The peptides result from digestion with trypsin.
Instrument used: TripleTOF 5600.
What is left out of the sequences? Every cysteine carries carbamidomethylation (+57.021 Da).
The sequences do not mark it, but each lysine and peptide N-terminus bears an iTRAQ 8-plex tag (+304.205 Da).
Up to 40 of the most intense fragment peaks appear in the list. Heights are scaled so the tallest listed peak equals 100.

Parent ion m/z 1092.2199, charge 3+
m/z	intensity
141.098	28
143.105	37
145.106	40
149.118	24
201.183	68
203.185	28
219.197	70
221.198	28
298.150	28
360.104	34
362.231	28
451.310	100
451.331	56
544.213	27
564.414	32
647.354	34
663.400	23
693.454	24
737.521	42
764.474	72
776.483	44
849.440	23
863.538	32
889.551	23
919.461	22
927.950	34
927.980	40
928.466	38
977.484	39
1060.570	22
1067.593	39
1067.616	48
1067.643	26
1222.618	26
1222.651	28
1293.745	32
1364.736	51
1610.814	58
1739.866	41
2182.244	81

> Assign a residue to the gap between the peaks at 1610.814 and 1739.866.
The distance between the peaks is 129.052, which fits the residue mass of glutamate (E), 129.043.

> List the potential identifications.
KSENPEAMDEDVVDDEVAEIK
Chance of being right: 99%
Close rivals: none found

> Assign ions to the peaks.
360.104	int. DED
451.310	y1
544.213	int. PEAMD
564.414	y2
647.354	b6 2+
693.454	y3
737.521	b1
764.474	y4
863.538	y5
919.461	b11-NH3 2+
927.950	b11 2+
928.466	b11 2+ iso1
977.484	b12 2+
1067.643	b4
1222.651	y8
1293.745	b6
1364.736	b7
1610.814	b9
1739.866	b10

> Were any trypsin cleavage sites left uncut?
Number missed: 1, directly after K1.

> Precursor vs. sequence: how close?
Calc. m/z 1092.2303, error -9.5 ppm.